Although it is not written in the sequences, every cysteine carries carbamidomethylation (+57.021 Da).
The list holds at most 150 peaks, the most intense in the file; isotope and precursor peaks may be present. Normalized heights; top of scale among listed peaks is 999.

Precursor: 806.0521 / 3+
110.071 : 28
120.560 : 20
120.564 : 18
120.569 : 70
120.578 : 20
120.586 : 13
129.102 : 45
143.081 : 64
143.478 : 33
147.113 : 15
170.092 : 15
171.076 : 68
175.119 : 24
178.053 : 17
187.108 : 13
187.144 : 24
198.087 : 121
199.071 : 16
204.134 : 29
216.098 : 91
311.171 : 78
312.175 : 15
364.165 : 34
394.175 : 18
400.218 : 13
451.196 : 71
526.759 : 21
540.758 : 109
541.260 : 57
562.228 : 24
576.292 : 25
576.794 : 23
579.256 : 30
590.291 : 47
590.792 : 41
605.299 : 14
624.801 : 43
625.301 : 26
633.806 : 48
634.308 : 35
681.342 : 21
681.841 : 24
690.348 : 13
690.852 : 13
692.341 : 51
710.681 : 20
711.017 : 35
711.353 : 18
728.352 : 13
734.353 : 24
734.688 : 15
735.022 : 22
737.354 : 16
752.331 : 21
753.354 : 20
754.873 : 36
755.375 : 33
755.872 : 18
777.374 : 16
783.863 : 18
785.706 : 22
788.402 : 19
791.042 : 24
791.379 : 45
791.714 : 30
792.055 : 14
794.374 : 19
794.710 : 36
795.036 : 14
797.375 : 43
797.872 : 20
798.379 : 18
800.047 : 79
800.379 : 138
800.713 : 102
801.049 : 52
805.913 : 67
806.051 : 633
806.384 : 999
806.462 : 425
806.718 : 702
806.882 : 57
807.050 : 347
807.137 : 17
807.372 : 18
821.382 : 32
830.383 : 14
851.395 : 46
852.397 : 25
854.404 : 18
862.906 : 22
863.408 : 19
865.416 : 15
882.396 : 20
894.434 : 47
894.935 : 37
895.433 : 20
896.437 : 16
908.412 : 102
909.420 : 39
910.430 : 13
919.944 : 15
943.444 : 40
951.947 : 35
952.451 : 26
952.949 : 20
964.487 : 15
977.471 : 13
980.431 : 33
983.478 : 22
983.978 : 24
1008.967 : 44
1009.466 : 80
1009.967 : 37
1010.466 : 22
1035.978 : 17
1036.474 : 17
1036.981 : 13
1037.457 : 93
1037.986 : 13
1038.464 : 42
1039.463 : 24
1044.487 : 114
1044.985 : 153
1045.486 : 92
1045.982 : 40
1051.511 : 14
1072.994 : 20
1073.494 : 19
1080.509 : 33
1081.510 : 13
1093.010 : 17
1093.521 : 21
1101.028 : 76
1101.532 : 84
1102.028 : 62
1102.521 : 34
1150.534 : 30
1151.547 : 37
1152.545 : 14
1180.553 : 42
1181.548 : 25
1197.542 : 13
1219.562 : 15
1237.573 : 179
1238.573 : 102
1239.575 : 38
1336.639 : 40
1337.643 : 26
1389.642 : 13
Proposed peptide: GTIANDK(+114.03)GEHVSIESEIQSCK 40%
Precursor neutral mass: 2415.134 Da
Fragment annotation: 806.384: precursor+++ isotope; 806.718: precursor+++ 2nd isotope; 806.051: precursor+++; 807.050: precursor+++ 3rd isotope; 800.379: precursor-NH3+++; 800.713: precursor-NH3+++ isotope; 800.047: precursor-H2O+++; 801.049: precursor-NH3+++ 2nd isotope; 851.395: y(7); 129.102: y(1)-H2O; 797.375: b(7)-NH3; 1180.553: y(10); 980.431: y(8); 110.071: imm(H); 852.397: y(7) isotope; 1181.548: y(10) isotope; 1072.994: y(18)++; 753.354: y(19)+++; 1073.494: y(18)++ isotope; 394.175: y(3); 798.379: b(7)-NH3 isotope; 1219.562: b(11)-NH3; 147.113: y(1)

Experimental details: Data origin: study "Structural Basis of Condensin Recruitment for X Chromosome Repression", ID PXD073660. The sample was prepared from Caenorhabditis elegans. Recorded for this sample: treatment: BS3 cross-linking; dose: 0.5 mM BS3; extract: in-gel trypsin digest of cross-linked bands. The digestion used trypsin. The data come from Orbitrap Ascend.